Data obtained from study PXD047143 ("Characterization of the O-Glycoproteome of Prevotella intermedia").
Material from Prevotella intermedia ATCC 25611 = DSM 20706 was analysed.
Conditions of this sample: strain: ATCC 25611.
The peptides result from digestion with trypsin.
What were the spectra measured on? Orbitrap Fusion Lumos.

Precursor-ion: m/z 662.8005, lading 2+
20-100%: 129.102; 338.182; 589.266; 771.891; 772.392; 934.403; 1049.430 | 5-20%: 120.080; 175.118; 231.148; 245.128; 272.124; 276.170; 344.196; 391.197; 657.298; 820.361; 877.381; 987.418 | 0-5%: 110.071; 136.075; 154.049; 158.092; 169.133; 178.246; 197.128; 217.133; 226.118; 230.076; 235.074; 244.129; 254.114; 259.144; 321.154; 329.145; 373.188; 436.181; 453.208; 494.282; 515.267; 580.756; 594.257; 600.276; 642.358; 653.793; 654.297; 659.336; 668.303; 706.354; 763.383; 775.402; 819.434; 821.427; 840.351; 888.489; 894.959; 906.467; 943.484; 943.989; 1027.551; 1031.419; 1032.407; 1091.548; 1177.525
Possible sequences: {"FKDGGYGFDYR": 0.99}
Elemental formula: C62H81N15O18
Intensity explained: 60%
Observed mass: 1323.586 Da
Order not fixed by the main ion series: none
Identified fragments:
1049.430 y9+
338.182 y2+
934.403 y8+
589.266 y10++
276.170 b2+
657.298 y5+
120.080 imm. F
877.381 y7+
391.197 b3+
987.418 b9+
820.361 y6+
175.118 y1+
136.075 imm. Y
259.144 b2-NH3+
1031.419 y9-H2O+
1032.407 y9-NH3+
580.756 y10-NH3++
321.154 y2-NH3+
1177.525 y10+
453.208 y3+
668.303 b6+
230.076 DGG internal
373.188 b3-H2O+
653.793 precursor-H2O++
600.276 y4+
158.092 y1-NH3+
436.181 y3-NH3+
244.129 KD internal